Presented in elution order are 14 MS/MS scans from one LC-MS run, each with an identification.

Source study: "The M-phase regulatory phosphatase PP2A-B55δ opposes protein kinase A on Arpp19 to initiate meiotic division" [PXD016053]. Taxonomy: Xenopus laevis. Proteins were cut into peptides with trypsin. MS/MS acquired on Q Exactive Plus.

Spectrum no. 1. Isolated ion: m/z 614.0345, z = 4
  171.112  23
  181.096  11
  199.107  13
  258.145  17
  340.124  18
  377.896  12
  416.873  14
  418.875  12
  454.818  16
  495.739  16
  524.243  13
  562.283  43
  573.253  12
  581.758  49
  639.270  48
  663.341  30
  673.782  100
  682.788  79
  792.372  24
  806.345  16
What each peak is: int(PT-CO) 171.112; int(PT-H2O) 181.096; int(PT) 199.107; y2-NH3 258.145; b3 340.124; y9++ 495.739; b9++ 524.243; y5 562.283; b10-NH3++ 573.253; b10++ 581.758; b11++ 639.270; b12-H2O++ 673.782; b12++ 682.788; y7 792.372; b7 806.345
Call: DSHVTEHLQDDSVPTETSAEQK
Probability correct: 0.90
Elemental formula: C100H157N29O43
Order not shown by the fragments: D1-H3, V4-H7, L8-Q9, P14-T15, E16-T17, S18-K22

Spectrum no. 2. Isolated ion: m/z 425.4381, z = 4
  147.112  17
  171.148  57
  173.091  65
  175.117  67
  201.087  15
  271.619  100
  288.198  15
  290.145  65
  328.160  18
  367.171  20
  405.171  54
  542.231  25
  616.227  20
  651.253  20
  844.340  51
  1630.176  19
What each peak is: a2 173.091; y1 175.117; b2 201.087; y4++ 271.619; y2 290.145; y5++ 328.160; y3 405.171; y4 542.231
Call: AEGGRDDDLDLHDDR
Probability correct: 0.90
Elemental formula: C66H103N23O30
Order not shown by the fragments: A1-E2, G3-D10

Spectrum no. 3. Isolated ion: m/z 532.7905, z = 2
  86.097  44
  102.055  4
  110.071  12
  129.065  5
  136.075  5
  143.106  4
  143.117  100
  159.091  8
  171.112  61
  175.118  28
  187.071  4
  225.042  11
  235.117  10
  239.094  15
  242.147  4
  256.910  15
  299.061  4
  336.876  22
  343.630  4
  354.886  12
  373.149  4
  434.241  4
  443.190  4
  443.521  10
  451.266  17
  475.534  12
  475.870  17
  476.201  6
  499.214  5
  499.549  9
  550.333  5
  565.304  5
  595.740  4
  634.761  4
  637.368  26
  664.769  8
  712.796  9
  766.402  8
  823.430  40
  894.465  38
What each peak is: imm(L/I) 86.097; imm(E) 102.055; int(AG) 129.065; imm(Y) 136.075; a2 143.117; b2 171.112; y1 175.118; int(GE) 187.071; b3 242.147; y3-NH3 434.241; y3 451.266; y4 550.333; y5 637.368; y6 766.402; y7 823.430; y8 894.465
Call: GLAGESVYIR
Probability correct: 0.99
Elemental formula: C47H77N13O15
Protein: EEF1A lysine methyltransferase 1 (eef1akmt1, Q6GN98)
Protein's organism: Xenopus laevis
Order not shown by the fragments: G1-L2, Y8-I9

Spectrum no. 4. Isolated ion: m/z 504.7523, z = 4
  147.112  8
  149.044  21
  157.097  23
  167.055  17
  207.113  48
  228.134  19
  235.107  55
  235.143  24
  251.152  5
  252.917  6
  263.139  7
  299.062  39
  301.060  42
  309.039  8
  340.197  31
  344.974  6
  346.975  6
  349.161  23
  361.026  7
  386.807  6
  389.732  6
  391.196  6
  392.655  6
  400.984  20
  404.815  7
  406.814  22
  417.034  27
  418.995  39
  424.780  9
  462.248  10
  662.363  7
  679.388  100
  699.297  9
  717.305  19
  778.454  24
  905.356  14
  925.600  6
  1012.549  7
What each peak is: y1 147.112; int(GVA) 228.134; y6++ 340.197; int(PNH) 349.161; y7++ 389.732; int(GVAY) 391.196; int(PNHI) 462.248; y6-NH3 662.363; y6 679.388; b7-H2O 699.297; b7 717.305; y7 778.454; b9 905.356; y9 1012.549
Call: DKEATDGMGVAYVPNHIAK
Probability correct: 0.90
Elemental formula: C87H138N24O29S
Order not shown by the fragments: D1-G7, M8-G9, A11-Y12, P14-A18

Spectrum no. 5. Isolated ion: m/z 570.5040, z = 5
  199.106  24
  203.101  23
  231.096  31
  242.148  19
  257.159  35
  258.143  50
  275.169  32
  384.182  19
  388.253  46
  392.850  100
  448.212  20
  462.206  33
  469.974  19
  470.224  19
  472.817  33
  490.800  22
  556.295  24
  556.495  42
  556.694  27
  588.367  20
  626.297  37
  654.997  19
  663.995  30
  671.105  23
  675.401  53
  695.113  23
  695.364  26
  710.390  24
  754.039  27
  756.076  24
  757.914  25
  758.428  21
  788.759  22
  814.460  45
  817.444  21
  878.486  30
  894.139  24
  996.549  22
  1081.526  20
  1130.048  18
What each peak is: a3 242.148; y2-H2O 257.159; y2-NH3 258.143; y2 275.169; y3 388.253; y24^5 556.295; y24^5 M+1 556.495; y24^5 M+2 556.694; y5 588.367; y6 675.401; y18+++ 710.390; y19+++ 756.076; y13++ 757.914; y14++ 814.460; y21+++ 817.444; y15++ 878.486; y23+++ 894.139; y17++ 996.549
Call: APTESPHHHVQLCERPQILSSILQK
Probability correct: 0.99
Elemental formula: C124H202N38O37S
Order not shown by the fragments: T3-E4, S5-P6, H9-V10, C13-L19, S21-I22, Q24-K25

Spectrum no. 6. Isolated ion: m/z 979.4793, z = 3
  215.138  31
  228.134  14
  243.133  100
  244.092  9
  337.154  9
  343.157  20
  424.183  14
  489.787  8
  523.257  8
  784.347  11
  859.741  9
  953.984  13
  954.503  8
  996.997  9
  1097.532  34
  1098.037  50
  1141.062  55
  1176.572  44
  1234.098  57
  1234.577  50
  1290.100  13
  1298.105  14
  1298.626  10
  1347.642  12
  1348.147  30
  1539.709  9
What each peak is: a2 215.138; int(VQ) 228.134; b2 243.133; int(QD) 244.092; y3 337.154; int(VQD) 343.157; y4 424.183; y5 523.257; y8 784.347; y20++ 996.997; y23++ 1097.532; y23++ M+1 1098.037; y24++ 1141.062; y25++ 1176.572; y26++ 1234.098; y27++ 1298.105; y28++ 1347.642; y28++ M+1 1348.147; y16 1539.709
Call: IEVQDASGGSSPLRPSASTQALSSSVSCSK
Probability correct: 0.90
Elemental formula: C119H202N36O48S
Protein: DNA damage-binding protein 1 (ddb1, Q6P6Z0)
Protein's organism: Xenopus laevis
Order not shown by the fragments: I1-E2, G8-S10, S11-R14, P15-L22, C28-K30

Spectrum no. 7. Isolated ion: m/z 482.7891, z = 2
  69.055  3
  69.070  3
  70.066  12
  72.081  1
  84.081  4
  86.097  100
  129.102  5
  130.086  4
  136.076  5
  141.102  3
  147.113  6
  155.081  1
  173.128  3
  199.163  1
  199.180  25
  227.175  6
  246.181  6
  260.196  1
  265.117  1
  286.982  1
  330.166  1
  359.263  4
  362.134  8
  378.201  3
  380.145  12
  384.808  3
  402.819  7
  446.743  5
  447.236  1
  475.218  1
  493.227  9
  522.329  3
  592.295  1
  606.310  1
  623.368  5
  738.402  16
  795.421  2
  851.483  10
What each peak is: imm(V) 72.081; imm(K-NH3) 84.081; imm(L/I) 86.097; y1-H2O 129.102; y1-NH3 130.086; imm(Y) 136.076; y1 147.113; a2 199.180; b2 227.175; y2 246.181; int(TY) 265.117; int(LDT) 330.166; y3 359.263; int(DTY-H2O) 362.134; int(TYL) 378.201; int(DTY) 380.145; int(LDTY) 493.227; y4 522.329; b5 606.310; y5 623.368; y6 738.402; y7 851.483
Call: ILDTYLVK
Probability correct: 0.99
Elemental formula: C46H77N9O13
Order not shown by the fragments: none

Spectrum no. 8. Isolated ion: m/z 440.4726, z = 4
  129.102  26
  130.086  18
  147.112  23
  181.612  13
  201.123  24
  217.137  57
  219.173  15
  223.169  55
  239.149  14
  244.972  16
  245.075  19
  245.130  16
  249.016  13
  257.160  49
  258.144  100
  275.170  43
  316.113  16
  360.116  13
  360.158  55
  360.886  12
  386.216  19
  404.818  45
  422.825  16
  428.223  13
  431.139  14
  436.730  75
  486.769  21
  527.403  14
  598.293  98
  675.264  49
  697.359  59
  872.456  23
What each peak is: y1-H2O 129.102; y1-NH3 130.086; y1 147.112; a2 217.137; int(ED) 245.075; b2 245.130; y2-H2O 257.160; y2-NH3 258.144; y2 275.170; int(DAE) 316.113; b3 360.158; int(DAED) 431.139; y8++ 436.730; b6 675.264; y6-NH3 697.359; y8 872.456
Call: MLDAEDIVGTARPDQK
Probability correct: 0.90
Elemental formula: C73H123N21O27S
Order not shown by the fragments: M1-L2, A4-D6, I7-V8, G9-D14

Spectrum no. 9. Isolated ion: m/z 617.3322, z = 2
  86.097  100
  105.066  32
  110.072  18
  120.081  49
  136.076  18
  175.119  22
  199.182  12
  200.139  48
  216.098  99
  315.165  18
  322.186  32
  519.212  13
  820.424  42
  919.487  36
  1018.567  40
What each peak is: imm(L/I) 86.097; imm(F) 120.081; y1 175.119; b2 216.098; b3 315.165; y6 820.424; y8 1018.567
Call: SQVVQQFLER
Probability correct: 0.90
Elemental formula: C54H88N16O17
Order not shown by the fragments: S1-Q2, Q5-E9

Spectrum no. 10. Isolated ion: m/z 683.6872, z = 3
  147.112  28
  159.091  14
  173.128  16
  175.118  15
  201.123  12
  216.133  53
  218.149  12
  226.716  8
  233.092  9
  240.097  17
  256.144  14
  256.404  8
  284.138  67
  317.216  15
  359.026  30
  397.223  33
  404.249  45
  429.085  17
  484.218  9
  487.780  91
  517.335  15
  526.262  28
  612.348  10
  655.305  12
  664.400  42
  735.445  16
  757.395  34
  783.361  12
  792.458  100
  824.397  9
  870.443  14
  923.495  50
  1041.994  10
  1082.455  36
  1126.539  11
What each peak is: y1 147.112; imm(W) 159.091; y2-NH3 201.123; b2 216.133; y2 218.149; int(PW-CO) 256.144; int(PW) 284.138; y3 317.216; int(PWI) 397.223; y4 404.249; y5 517.335; int(PWIE) 526.262; b5 612.348; int(PWIEE) 655.305; y6 664.400; y7 735.445; int(PWIEEQ) 783.361; y8 792.458; y9 923.495; b9 1126.539
Call: SKPWIEEQQMGAFLSVAK
Probability correct: 0.99
Elemental formula: C93H145N23O27S
Protein: Cytosol aminopeptidase (lap3.L, A0A974I2Y8)
Protein's organism: Xenopus laevis
Order not shown by the fragments: S1-K2, P3-I5, E6-Q9

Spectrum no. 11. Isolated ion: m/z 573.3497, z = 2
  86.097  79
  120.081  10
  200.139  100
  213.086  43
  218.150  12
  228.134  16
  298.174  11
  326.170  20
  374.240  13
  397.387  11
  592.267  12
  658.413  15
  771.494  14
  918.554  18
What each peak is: imm(L/I) 86.097; imm(F) 120.081; a2 200.139; y2 218.150; b2 228.134; int(IFL) 374.240; y6 658.413; y7 771.494
Call: NIFLLVLDAK
Probability correct: 0.90
Elemental formula: C55H92N12O14
Order not shown by the fragments: N1-I2, L5-D8, A9-K10

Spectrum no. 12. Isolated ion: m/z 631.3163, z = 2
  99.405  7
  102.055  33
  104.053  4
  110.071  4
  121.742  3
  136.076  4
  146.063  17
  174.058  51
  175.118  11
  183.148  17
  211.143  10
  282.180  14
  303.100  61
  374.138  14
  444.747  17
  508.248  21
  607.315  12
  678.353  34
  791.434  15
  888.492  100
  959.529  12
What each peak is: imm(E) 102.055; imm(M) 104.053; a1 146.063; b1 174.058; y1 175.118; int(PL-CO) 183.148; int(PL) 211.143; int(APL) 282.180; b2 303.100; b3 374.138; y8++ 444.747; y4 508.248; y5 607.315; y6 678.353; y7 791.434; y8 888.492; y9 959.529
Call: (ac)-MEAPLAVFGER
Probability correct: 0.99
Elemental formula: C56H88N14O17S
Protein: T-complex protein 1 subunit alpha (tcp1.L, Q7ZXN9)
Protein's organism: Xenopus laevis
Order not shown by the fragments: F8-E10

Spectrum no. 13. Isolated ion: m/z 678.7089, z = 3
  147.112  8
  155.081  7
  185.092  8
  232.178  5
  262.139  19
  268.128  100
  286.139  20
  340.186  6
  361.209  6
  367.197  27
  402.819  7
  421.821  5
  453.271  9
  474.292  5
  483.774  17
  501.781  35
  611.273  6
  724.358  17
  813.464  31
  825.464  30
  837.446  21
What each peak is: y1 147.112; b2 185.092; y2 262.139; b3-H2O 268.128; b3 286.139; int(PLE) 340.186; y3 361.209; b4-H2O 367.197; int(LPLE) 453.271; y4 474.292; int(PPNSSQ) 611.273; y7 813.464; y15++ 825.464
Call: (ac)-AATVPPNSSQLLPLELVDK
Probability correct: 0.90
Elemental formula: C91H152N22O30
Protein: U6 snRNA-associated Sm-like protein LSm5 (lsm5.L, Q66L31)
Protein's organism: Xenopus laevis
Order not shown by the fragments: A1-A2, P5-L12, P13-E15

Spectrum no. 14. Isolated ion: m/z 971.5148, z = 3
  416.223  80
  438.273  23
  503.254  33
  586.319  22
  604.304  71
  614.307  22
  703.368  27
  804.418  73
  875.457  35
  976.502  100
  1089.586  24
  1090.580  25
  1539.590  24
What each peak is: y4 416.223; y5 503.254; a7 586.319; y6 604.304; b7 614.307; y7 703.368; y8 804.418; y9 875.457; y10 976.502; y11 1089.586; y11 M+1 1090.580
Call: VGSAADIPLNIVETDLSQLTATVTSPSGR
Probability correct: 0.90
Elemental formula: C124H210N34O46
Order not shown by the fragments: V1-I7, P8-Q18, P26-R29